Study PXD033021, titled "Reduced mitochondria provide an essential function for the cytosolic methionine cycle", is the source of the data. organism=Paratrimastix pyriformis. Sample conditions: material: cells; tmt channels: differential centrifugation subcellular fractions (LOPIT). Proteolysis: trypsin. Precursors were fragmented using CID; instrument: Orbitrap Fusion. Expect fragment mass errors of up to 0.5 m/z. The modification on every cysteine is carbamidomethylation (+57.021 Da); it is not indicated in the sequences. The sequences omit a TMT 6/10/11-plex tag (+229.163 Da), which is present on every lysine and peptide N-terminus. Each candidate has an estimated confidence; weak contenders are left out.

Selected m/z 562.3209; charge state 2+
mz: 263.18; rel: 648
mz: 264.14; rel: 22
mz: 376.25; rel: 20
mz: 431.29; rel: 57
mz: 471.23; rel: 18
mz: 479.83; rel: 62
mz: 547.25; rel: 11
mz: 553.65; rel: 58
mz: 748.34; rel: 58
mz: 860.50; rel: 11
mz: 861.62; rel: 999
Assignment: VFASNLPF (0.85); or anything else (0.15)
Modified residues: only the fixed ones
Calculated mass: 1122.6276 Da
Precursor mass error: -0.3 ppm
Cleavages seen: 2 of 7
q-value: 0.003
Protein match: Single-stranded TG1-3 DNA-binding protein (PAPYR_3937, A0ABQ8UKZ5)
Cleavage: one end was not made by the enzyme
Order not shown by the fragments: V1-N5, P7-F8
Peak assignments: [(263.18, "y2"), (376.25, "y3"), (748.34, "b5"), (861.62, "b6")]